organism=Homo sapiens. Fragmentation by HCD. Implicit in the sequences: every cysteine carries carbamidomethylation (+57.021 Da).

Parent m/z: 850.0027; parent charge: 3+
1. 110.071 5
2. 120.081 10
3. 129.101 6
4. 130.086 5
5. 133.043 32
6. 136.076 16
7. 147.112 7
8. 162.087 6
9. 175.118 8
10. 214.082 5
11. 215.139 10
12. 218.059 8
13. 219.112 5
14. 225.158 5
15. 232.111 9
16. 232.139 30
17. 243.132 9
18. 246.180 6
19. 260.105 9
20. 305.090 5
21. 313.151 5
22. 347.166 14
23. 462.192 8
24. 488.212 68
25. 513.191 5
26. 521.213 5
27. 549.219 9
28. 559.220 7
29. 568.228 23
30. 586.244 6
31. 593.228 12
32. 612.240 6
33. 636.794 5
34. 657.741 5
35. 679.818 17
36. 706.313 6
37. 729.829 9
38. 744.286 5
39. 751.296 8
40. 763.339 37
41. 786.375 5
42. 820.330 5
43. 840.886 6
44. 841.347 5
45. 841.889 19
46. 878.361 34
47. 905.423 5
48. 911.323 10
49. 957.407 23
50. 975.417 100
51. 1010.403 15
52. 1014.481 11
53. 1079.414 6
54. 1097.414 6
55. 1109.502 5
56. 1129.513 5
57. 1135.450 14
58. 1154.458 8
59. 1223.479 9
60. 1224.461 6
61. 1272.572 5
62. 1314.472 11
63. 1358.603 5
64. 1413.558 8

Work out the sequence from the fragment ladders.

Precursor neutral mass is 2546.986 Da (m/z 850.0027, charge state 3+).

In the y series, reading runs from the C-terminus and begins at water plus a proton (19.018):
y1 175.118: +156.100 = R
y2 232.139: +57.021 = G
y3 347.166: +115.027 = D
y4 462.192: +115.026 = D
y5 593.228: +131.036 = M
y6 706.313: +113.085 = L/I
y7 763.339: +57.026 = G
y8 878.361: +115.022 = D
y9 975.417: +97.056 = P
y10 1135.450: +160.033 = C(+57.02)
What is left from the last y ion to MH+: 1412.54 = an unread stretch

b series, read from the N-terminus, starting from a proton (1.007):
b? 521.213: +520.206 = an unread stretch
b? 751.296: +230.083 = maybe E + T; order not shown
b? 911.323: +160.027 = C(+57.02)
b? 1010.403: +99.080 = V
b? 1154.458: +144.055 = maybe G + S; order not shown
b? 1314.472: +160.014 = C(+57.02)
b? 1413.558: +99.086 = V

So far the sequence reads [520.206 Da][230.083 Da]CV[144.055 Da]CVCPDGLMDDGR, with masses in place of the unread parts. Mass does not tell L from I, so L stands for either.

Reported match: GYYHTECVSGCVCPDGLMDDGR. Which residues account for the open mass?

- GYYH: calculated 520.207, observed 520.206
- TE: calculated 230.090, observed 230.083
- SG: calculated 144.053, observed 144.055
The peptide's calculated mass is 2546.992 Da.

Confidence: secure
Annotated peaks:
975.417,y9
488.212,y9^2+
763.339,y7
878.361,y8
133.043,imm C(cam)
232.139,y2
568.228,y10^2+
957.407,y9-H2O
136.076,imm Y
1010.403,b8
1135.450,y10
347.166,y3
593.228,y5
1314.472,b11
911.323,b7
549.219,b9^2+
260.105,int CV
232.111,int CV-CO
751.296,b6
218.059,int GC
1413.558,b12
175.118,y1
462.192,y4
1154.458,b10
559.220,y10-H2O^2+
1079.414,b9-H2O
1097.414,b9
706.313,y6
657.741,b11^2+
110.071,imm H
305.090,int SGC
521.213,b4